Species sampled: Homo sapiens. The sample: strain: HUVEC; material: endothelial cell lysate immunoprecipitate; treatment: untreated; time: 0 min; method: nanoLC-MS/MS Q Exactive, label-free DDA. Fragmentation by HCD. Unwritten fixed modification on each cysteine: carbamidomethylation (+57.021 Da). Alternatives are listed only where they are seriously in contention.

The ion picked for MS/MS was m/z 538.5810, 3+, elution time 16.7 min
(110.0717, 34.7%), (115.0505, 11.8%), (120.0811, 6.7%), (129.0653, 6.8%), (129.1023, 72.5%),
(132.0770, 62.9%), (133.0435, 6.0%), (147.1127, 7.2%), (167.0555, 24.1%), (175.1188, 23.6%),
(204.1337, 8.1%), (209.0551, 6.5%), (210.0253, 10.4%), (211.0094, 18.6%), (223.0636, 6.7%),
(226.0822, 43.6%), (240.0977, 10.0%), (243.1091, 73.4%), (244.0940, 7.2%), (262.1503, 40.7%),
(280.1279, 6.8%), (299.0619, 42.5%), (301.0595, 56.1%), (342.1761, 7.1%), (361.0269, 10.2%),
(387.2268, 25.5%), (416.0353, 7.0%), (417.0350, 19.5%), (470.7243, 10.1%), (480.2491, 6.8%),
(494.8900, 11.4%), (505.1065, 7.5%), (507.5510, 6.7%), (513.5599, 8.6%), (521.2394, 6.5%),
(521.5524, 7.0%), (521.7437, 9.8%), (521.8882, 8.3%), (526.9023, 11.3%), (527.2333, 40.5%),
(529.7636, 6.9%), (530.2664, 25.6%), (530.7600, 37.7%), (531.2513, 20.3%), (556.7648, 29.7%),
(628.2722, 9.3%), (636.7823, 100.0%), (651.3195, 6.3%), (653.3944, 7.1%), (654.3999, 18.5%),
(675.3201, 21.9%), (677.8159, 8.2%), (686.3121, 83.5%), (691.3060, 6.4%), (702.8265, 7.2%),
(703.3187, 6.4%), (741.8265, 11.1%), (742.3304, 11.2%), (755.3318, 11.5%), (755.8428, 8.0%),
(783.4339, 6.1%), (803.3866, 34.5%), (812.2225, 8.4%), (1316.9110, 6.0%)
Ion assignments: 110.0717 imm H; 120.0811 imm F; 133.0435 imm C(cam); 175.1188 y1; 226.0822 b2-NH3; 243.1091 b2; 262.1503 y2; 342.1761 b3; 470.7243 y7 2+; 521.2394 y8 2+; 556.7648 y9 2+; 628.2722 y10-NH3 2+; 636.7823 y10 2+; 675.3201 y5; 686.3121 y11 2+; 741.8265 y12-NH3 2+; 742.3304 y12-NH3 2+ 13C; 803.3866 y6
Candidates, best first:
#1 NQVCATHQHFESR [99%]
PTMs: only the fixed ones | Elemental formula: C66H100N24O22S | Error: +2.9 ppm | Observed mass: 1612.721 Da | Residues the ladder does not order: N1-Q2, H9-E11